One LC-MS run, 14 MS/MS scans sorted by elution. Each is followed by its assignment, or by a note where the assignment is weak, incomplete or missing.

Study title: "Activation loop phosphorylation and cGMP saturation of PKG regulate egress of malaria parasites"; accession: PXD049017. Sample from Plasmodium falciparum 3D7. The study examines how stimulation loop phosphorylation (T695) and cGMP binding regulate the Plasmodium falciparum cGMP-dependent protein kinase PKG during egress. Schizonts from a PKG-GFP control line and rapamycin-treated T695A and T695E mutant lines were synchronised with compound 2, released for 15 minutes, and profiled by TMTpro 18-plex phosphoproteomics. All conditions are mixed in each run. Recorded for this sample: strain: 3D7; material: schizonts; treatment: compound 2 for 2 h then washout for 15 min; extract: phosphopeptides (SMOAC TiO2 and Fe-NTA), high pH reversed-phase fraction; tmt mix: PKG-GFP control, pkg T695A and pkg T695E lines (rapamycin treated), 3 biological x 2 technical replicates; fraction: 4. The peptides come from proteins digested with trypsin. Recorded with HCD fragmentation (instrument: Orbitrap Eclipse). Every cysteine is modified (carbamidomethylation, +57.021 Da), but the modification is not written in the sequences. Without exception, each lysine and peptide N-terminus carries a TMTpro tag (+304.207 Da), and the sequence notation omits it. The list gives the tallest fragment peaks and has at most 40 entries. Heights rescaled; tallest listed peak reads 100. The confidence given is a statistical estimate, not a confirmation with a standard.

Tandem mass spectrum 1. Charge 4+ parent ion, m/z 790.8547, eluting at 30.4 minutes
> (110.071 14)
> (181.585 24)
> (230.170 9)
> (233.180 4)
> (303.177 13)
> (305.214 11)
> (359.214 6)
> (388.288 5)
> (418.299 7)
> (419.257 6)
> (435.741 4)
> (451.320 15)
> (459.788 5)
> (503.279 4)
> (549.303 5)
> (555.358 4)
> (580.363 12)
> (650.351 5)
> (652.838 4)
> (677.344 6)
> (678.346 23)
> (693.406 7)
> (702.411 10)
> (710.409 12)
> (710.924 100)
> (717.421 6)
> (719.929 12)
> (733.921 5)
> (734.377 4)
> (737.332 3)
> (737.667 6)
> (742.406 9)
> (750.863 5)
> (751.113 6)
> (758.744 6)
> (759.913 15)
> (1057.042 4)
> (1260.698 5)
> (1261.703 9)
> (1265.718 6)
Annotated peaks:
ion	m/z
imm. H	110.071
cleaved tag	305.214
y3++	359.214
b1	418.299
b5++	435.741
y1	451.320
b2	555.358
y2	580.363
b9-H3PO4++	652.838
y3	717.421
Top hit: IHNSNVS[+79.9663]EHEGGSSNM[+15.9949]DM[+15.9949]THEK
Certainty: weak, 60%
Could also be: IHNSNVSEHEGGSS[+79.9663]NM[+15.9949]DM[+15.9949]THEK (very weak, 10%); IHNSNVSEHEGGS[+79.9663]SNM[+15.9949]DM[+15.9949]THEK (very weak, 10%); IHNS[+79.9663]NVSEHEGGSSNM[+15.9949]DM[+15.9949]THEK (very weak, 5%)
The fragments leave the site open.
Protein match: Uncharacterized protein (PF3D7_0707200, C0H4L9)

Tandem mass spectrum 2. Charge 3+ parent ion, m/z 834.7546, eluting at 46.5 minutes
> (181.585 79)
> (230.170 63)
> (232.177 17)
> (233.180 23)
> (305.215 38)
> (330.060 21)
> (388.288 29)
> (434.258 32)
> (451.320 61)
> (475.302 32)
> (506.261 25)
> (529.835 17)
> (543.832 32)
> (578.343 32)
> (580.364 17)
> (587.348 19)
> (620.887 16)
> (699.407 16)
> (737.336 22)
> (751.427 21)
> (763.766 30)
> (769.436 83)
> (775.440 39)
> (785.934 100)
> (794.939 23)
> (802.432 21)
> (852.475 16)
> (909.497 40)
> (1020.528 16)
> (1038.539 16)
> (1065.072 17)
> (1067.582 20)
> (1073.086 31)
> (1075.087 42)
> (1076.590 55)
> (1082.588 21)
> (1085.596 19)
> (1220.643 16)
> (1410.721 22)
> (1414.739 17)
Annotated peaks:
ion	m/z
cleaved tag	305.215
b1	434.258
y1	451.320
b3-H3PO4++	475.302
b4-H3PO4++	543.832
y2	580.364
y4	751.427
y5	852.475
y6	909.497
y7-H2O	1020.528
y7	1038.539
y9-H3PO4	1220.643
Top hit: EKT[+79.9663]HS[+79.9663]LEGTGNEK
Certainty: very strong, 98%
Could also be: none found
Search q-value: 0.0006
Protein match: Histone deacetylase complex subunit SAP18, putative (PF3D7_0711400, Q8IBX6)
Residues whose order the peaks leave open: K2-L6, G10-N11

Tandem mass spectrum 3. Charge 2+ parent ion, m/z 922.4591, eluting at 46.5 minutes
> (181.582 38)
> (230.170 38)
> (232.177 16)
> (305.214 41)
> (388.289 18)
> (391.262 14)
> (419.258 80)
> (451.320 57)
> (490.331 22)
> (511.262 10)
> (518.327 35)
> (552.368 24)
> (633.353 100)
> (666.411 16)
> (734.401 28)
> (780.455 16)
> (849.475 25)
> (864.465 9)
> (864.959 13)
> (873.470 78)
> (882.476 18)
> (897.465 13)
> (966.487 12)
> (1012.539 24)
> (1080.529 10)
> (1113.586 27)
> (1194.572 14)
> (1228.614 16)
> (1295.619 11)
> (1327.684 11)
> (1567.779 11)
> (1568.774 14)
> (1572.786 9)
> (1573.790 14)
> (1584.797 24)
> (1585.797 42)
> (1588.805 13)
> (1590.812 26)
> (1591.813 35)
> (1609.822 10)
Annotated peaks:
ion	m/z
cleaved tag	305.214
a1	391.262
b1	419.258
y1	451.320
a2	490.331
b2	518.327
y2	552.368
b3	633.353
y3	666.411
b4	734.401
y4	780.455
y5-H3PO4	849.475
precursor-H3PO4++	873.470
b5	897.465
b6-H3PO4	966.487
y6-H3PO4	1012.539
b7-H3PO4	1080.529
y7-H3PO4	1113.586
b8-H3PO4	1194.572
y8-H3PO4	1228.614
b9-H3PO4	1295.619
y9-H3PO4	1327.684
Top hit: NVDTYS[+79.9663]NNTK
Certainty: very strong, 99%
Could also be: none found
Protein match: DNA polymerase delta subunit 3 (PF3D7_0527600, C0H4G4)
Residues whose order the peaks leave open: none

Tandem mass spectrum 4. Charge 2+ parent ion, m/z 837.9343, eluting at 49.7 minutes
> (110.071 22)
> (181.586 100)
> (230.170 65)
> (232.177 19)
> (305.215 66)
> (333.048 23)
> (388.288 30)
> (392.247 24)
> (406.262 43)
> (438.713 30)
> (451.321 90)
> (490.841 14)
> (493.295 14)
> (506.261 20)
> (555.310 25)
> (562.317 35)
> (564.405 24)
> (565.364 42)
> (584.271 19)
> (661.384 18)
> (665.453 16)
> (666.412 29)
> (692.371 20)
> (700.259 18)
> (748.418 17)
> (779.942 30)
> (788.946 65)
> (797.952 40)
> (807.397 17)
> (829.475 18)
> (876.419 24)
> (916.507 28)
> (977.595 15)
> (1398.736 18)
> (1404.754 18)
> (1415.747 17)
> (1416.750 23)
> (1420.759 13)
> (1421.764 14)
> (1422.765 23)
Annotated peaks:
ion	m/z
cleaved tag	305.215
b1	406.262
y1	451.321
b2	493.295
b3-H3PO4	562.317
y2	565.364
b4-H3PO4	661.384
y3	666.412
b5-H3PO4	748.418
precursor-H3PO4++	788.946
y4	829.475
y5	916.507
Top hit: TSS[+79.9663]VSYTNK
Certainty: very strong, 98%
Could also be: none found
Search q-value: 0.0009
Protein match: Uncharacterized protein (PF3D7_1134300, Q8II21)
Residues whose order the peaks leave open: S3-V4

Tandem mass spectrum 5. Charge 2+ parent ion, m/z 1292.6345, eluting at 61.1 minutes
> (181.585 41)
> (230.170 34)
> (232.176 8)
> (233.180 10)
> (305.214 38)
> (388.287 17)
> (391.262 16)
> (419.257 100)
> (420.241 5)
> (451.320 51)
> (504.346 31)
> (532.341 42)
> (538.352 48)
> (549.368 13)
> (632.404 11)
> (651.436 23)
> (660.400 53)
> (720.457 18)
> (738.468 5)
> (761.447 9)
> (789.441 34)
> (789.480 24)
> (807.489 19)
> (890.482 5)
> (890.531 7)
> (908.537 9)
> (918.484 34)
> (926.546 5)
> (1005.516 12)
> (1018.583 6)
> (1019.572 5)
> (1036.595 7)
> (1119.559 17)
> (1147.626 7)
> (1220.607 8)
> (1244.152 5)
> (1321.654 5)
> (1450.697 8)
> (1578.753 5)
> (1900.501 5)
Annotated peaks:
ion	m/z
cleaved tag	305.214
a1	391.262
b1	419.257
y1	451.320
a2	504.346
b2	532.341
y2	538.352
a3	632.404
y3	651.436
b3	660.400
y4-H2O	720.457
y4	738.468
a4	761.447
b4	789.441
y5-H3PO4	807.489
y6-H3PO4	908.537
b5	918.484
b6	1005.516
y7-H3PO4	1036.595
b7	1119.559
b8	1220.607
b9	1321.654
b10	1450.697
b11	1578.753
Top hit: NLQEESNTTEQTS[+79.9663]SLSK
Certainty: moderate, 70%
Could also be: NLQEESNTTEQTSS[+79.9663]LSK (very weak, 25%)
The fragments leave the site open.
Protein match: Kelch domain-containing protein, putative (PF3D7_1468100, Q8IKF6)

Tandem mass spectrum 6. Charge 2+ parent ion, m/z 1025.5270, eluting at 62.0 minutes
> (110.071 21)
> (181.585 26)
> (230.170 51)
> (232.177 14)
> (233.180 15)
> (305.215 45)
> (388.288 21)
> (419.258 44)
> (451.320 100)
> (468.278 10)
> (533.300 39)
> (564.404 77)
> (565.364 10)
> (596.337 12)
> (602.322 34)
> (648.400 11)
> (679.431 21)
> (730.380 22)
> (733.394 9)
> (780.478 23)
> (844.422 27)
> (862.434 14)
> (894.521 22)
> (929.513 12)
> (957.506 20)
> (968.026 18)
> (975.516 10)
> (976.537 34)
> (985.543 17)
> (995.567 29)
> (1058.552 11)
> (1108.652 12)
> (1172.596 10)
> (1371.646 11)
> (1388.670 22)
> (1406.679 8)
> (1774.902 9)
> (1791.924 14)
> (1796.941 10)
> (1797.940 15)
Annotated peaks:
ion	m/z
cleaved tag	305.215
b1	419.258
y1	451.320
b2	533.300
y2	564.404
b3-H3PO4	602.322
y3	679.431
b4-H3PO4	730.380
y4	780.478
b5-H3PO4	844.422
y5	894.521
b6-H3PO4	957.506
precursor-H3PO4++	976.537
y6	995.567
b7-H3PO4	1058.552
y7	1108.652
b8-H3PO4	1172.596
b10-H3PO4	1388.670
Top hit: NNS[+79.9663]QNLTNTDIK
Certainty: very strong, 99%
Could also be: none found
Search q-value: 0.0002
Protein match: Zinc finger protein, putative (PF3D7_1008100, Q8IJW2)
Residues whose order the peaks leave open: S3-N5

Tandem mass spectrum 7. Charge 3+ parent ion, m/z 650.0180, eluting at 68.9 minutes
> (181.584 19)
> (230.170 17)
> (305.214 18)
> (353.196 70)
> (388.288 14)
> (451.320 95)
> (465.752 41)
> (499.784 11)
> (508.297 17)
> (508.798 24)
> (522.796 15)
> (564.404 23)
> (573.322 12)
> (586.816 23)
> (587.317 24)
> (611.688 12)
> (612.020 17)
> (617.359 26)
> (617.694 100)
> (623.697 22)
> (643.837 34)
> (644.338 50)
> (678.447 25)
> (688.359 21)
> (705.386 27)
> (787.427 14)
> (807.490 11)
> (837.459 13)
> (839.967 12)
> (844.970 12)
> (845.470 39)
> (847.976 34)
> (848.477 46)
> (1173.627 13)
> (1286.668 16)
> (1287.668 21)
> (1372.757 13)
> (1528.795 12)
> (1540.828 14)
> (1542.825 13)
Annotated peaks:
ion	m/z
cleaved tag	305.214
b3++	353.196
y1	451.320
b6-H3PO4++	465.752
y2	564.404
b8-H3PO4++	586.816
b8-H3PO4++ isotope	587.317
precursor-H3PO4+++	617.359
b9-H3PO4++	643.837
precursor-NH3+++	644.338
y3	678.447
b3-NH3	688.359
b3	705.386
b4-NH3	787.427
y4	807.490
b9-H3PO4	1286.668
b9-H3PO4 isotope	1287.668
Top hit: REDVGS[+79.9663]LENIK
Certainty: very strong, 99%
Could also be: none found
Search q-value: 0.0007
Protein match: Uncharacterized protein (PF3D7_1104300, Q8IIV9)
Residues whose order the peaks leave open: R1-D3, V4-L7

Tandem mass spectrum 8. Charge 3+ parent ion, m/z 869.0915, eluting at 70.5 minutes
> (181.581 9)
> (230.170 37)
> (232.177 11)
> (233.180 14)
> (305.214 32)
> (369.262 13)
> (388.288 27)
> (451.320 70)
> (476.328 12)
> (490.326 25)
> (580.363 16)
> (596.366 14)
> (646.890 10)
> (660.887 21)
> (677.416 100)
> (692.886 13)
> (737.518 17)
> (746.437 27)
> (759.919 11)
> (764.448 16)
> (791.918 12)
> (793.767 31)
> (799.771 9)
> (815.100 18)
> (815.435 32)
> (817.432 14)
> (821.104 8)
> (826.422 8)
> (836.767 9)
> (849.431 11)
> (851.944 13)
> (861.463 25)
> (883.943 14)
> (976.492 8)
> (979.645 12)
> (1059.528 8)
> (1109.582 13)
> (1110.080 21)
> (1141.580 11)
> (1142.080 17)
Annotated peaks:
ion	m/z
cleaved tag	305.214
b1++	369.262
y1	451.320
b3++	490.326
y2	580.363
y3	677.416
b6++	692.886
b1	737.518
y4-H3PO4	746.437
y5-H3PO4	861.463
y6-H3PO4	976.492
b3	979.645
Top hit: KLEM[+15.9949]EEM[+15.9949]DDS[+79.9663]PEK
Certainty: very strong, 99%
Could also be: none found
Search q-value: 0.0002
Protein match: RNA-binding protein, putative (PF3D7_1454000, Q8IKT8)
Residues whose order the peaks leave open: L2-E3, M4-E6, M7-S10

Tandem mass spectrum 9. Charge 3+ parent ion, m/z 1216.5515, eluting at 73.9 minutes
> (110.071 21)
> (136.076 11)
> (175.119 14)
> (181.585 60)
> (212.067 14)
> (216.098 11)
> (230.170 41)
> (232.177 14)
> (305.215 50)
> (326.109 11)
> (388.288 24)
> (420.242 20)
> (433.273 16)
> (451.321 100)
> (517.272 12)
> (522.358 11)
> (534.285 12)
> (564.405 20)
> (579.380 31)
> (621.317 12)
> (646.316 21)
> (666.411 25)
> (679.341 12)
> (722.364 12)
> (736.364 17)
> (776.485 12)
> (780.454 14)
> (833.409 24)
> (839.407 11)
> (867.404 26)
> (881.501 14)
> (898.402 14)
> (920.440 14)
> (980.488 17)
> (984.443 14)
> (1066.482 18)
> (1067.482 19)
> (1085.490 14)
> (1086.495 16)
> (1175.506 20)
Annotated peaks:
ion	m/z
SGA internal	216.098
cleaved tag	305.215
b1	420.242
y1	451.321
y2	522.358
b2	534.285
y3	579.380
b3	621.317
y4	666.411
b4	722.364
y5	780.454
y6	881.501
b7-H3PO4	1066.482
b7-H3PO4 isotope	1067.482
Top hit: DNSTCT[+79.9663]TILSNNEM[+15.9949]NTNDNNLTNSGAK
Certainty: weak, 40%
Could also be: DNSTCTT[+79.9663]ILSNNEM[+15.9949]NTNDNNLTNSGAK (very weak, 25%); DNSTCTTILS[+79.9663]NNEM[+15.9949]NTNDNNLTNSGAK (very weak, 15%); DNSTCTTILSNNEM[+15.9949]NT[+79.9663]NDNNLTNSGAK (very weak, 5%)
The fragments leave the site open.
Protein match: PH domain-containing protein (PF3D7_1141300, Q8IHV2)

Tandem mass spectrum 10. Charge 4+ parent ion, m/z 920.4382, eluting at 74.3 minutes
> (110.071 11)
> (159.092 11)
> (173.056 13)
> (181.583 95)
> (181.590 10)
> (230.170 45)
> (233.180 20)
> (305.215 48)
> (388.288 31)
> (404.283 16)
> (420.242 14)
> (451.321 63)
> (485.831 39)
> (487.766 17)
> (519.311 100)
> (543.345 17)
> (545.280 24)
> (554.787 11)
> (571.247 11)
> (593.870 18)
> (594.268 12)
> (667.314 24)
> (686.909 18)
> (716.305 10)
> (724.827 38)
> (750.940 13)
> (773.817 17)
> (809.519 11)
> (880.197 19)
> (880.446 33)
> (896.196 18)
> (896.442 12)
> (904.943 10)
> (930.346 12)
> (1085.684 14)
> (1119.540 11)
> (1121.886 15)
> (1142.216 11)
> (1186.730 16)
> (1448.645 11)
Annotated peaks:
ion	m/z
imm. W	159.092
cleaved tag	305.215
b1	404.283
y1	451.321
y3++	485.831
b6-H3PO4++	487.766
b2	519.311
y4++	543.345
b7-H3PO4++	545.280
y5++	593.870
b7++	594.268
b9-H3PO4++	667.314
y6++	686.909
b9++	716.305
b10-H3PO4++	724.827
y7++	750.940
b10++	773.817
y4	1085.684
y5	1186.730
b10-H3PO4	1448.645
Top hit: VDTRES[+79.9663]DEDDLM[+15.9949]ENEQWTDSKK
Certainty: moderate, 80%
Could also be: VDT[+79.9663]RESDEDDLM[+15.9949]ENEQWTDSKK (very weak, 20%)
The fragments leave the site open.
Protein match: RNA-binding protein, putative (PF3D7_1004400, Q8IJZ3)

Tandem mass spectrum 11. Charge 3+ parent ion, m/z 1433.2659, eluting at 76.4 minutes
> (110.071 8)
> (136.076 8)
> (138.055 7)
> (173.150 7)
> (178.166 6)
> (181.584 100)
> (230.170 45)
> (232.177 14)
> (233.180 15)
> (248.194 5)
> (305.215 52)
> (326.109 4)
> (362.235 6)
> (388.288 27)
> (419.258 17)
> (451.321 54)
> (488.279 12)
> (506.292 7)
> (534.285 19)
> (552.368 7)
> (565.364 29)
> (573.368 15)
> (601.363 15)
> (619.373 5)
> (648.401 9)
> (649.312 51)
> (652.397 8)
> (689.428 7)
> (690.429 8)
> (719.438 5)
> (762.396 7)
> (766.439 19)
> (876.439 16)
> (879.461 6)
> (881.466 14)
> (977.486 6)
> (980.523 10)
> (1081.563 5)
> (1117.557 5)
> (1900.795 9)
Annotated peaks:
ion	m/z
imm. Y	136.076
cleaved tag	305.215
b1	419.258
y1	451.321
a2	506.292
b2	534.285
y2	565.364
b3	649.312
y3	652.397
b4	762.396
y4	766.439
b5	876.439
y5	881.466
b6	977.486
Top hit: NDDINTYS[+79.9663]SCKDDMNNSDDEES[+79.9663]VDNSNK
Certainty: very weak, 15%
Could also be: NDDINTYSS[+79.9663]CKDDMNNSDDEES[+79.9663]VDNSNK (very weak, 10%); NDDINTYS[+79.9663]S[+79.9663]CKDDMNNSDDEESVDNSNK (very weak, 10%); NDDINTYS[+79.9663]SCKDDMNNS[+79.9663]DDEESVDNSNK (very weak, 10%)
The fragments leave the site open.

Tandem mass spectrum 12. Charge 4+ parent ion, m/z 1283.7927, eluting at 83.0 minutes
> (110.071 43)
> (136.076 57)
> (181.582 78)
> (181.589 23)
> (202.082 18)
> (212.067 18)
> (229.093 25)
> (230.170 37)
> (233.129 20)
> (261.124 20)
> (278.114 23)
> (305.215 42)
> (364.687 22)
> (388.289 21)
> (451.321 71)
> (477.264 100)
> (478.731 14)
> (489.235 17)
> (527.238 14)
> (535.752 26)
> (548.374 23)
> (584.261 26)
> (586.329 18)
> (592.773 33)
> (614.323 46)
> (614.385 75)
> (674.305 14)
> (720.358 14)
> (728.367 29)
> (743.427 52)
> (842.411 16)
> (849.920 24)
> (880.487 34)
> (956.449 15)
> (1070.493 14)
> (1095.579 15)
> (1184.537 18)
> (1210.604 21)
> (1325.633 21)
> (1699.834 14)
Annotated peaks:
ion	m/z
imm. H	110.071
imm. Y	136.076
NS internal	202.082
NN internal	229.093
PY-CO internal	233.129
PY internal	261.124
NY internal	278.114
cleaved tag	305.215
b4++	364.687
y1	451.321
b2	477.264
b6++	478.731
PYLD internal	489.235
b7-NH3++	527.238
b7++	535.752
b8-NH3++	584.261
a3	586.329
b8++	592.773
b3	614.323
y2	614.385
b9++	674.305
b4	728.367
y3	743.427
b5	842.411
y11++	849.920
y4	880.487
b6	956.449
b7	1070.493
y6	1095.579
b8	1184.537
y7	1210.604
y8	1325.633
Top hit: GDHNNNNNYNNSYDNNNYS[+79.9663]DDIYNSNPYLDDTNHEYK
Certainty: very weak, 20%
Could also be: GDHNNNNNYNNS[+79.9663]YDNNNYSDDIYNSNPYLDDTNHEYK (very weak, 20%); GDHNNNNNYNNSYDNNNYSDDIYNS[+79.9663]NPYLDDTNHEYK (very weak, 15%); GDHNNNNNYNNSY[+79.9663]DNNNYSDDIYNSNPYLDDTNHEYK (very weak, 10%)
The fragments leave the site open.

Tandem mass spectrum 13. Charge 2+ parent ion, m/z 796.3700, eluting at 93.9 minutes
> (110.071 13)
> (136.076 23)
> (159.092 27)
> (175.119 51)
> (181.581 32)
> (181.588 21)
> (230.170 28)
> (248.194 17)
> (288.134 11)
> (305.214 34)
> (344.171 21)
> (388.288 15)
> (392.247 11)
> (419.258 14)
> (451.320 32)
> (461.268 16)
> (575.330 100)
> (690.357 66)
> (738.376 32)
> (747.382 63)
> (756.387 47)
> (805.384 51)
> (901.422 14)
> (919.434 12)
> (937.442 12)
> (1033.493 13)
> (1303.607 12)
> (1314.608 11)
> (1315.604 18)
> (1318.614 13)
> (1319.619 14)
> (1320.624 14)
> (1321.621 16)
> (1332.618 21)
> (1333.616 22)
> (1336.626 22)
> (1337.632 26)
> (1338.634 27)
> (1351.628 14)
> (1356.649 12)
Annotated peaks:
ion	m/z
imm. W	159.092
y1	175.119
TW internal	288.134
cleaved tag	305.214
y2-NH3	344.171
b1	392.247
b2-H3PO4	461.268
y4	575.330
y5	690.357
precursor-H3PO4++	747.382
y6	805.384
b6-H3PO4	919.434
y8	1033.493
Top hit: SS[+79.9663]IDDDLTWR
Certainty: very strong, 98%
Could also be: none found
Protein match: Eukaryotic translation initiation factor 3 subunit A (PF3D7_1212700, Q8I5S6)
Residues whose order the peaks leave open: I3-D4, L7-W9

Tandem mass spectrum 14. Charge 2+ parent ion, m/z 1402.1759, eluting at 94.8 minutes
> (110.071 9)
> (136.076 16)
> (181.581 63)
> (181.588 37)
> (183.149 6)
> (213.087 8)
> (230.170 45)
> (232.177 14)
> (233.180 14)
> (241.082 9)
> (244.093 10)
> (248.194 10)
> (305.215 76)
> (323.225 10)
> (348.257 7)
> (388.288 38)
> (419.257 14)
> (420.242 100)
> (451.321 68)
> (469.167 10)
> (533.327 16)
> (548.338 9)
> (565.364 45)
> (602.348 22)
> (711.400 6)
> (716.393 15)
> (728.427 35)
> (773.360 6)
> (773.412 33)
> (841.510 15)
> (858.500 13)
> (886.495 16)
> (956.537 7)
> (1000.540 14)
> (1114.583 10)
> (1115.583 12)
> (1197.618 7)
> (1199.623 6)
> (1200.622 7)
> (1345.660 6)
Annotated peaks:
ion	m/z
imm. Y	136.076
NE internal	244.093
cleaved tag	305.215
b1	420.242
y1	451.321
b2	533.327
y2-NH3	548.338
y2	565.364
b3-H3PO4	602.348
y3-NH3	711.400
b4-H3PO4	716.393
y3	728.427
b5-H3PO4	773.412
y4	841.510
b6-H3PO4	886.495
y5	956.537
b7-H3PO4	1000.540
b8-H3PO4	1114.583
b8-H3PO4 isotope	1115.583
y7	1199.623
y7 isotope	1200.622
Top hit: DLS[+79.9663]NGLNNTYQNEDIYNK
Certainty: very strong, 99%
Could also be: none found
Protein match: Uncharacterized protein (PF3D7_1366300, A0A5K1K933)
Residues whose order the peaks leave open: S3-Q11, N12-E13